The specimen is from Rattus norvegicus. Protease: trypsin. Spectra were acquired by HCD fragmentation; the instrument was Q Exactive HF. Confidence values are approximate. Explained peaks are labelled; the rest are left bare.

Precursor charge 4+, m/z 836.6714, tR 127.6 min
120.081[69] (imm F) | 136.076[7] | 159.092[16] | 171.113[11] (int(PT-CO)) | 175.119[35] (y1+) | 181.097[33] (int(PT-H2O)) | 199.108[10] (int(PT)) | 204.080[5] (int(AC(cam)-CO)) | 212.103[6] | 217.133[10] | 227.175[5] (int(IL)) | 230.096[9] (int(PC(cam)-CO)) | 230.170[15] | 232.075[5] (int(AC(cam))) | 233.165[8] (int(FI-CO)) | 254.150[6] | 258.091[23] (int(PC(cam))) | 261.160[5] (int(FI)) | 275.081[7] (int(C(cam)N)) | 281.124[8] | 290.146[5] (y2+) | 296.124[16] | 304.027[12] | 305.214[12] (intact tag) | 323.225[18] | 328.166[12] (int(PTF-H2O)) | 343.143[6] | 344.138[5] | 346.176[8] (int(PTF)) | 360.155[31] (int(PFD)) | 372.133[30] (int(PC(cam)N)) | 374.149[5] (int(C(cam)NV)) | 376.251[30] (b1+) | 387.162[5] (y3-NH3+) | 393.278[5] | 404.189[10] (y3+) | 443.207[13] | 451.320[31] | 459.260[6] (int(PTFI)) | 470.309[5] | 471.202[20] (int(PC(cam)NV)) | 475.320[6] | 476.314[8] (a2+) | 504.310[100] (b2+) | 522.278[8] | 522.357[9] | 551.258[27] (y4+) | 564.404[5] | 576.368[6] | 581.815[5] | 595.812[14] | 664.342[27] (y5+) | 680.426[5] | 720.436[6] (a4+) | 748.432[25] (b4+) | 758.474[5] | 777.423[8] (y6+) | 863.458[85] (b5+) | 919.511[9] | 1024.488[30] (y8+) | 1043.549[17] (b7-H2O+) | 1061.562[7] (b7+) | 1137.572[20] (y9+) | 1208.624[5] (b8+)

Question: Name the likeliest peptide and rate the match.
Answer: (tmtpro)-AQPFDPTFILAC(cam)APC(cam)NVIC(cam)SILFNDR (secure, 99%)

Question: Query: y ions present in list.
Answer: y1, y2, y3, y4, y5, y6, y8 and y9.